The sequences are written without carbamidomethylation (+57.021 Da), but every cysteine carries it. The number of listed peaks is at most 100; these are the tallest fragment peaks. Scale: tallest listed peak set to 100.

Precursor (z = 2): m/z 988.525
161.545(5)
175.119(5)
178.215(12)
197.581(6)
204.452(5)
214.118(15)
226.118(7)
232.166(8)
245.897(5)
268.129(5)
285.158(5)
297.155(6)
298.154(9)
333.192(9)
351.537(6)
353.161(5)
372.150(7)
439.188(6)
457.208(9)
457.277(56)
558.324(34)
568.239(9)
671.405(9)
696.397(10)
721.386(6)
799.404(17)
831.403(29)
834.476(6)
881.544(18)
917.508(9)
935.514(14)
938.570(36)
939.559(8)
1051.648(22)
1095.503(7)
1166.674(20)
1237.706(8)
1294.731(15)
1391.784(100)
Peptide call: none found
Observed mass: 1975.035 Da

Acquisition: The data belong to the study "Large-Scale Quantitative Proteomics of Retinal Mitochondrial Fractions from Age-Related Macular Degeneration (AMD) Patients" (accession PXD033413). The sample analysed here came from Homo sapiens. Recorded for this sample: material: retinal pigment epithelium, organelle-enriched fraction; clinical group: early AMD (Minnesota Grading System stage 2). Peptides were generated by digestion with trypsin. The instrument was Orbitrap Fusion Lumos.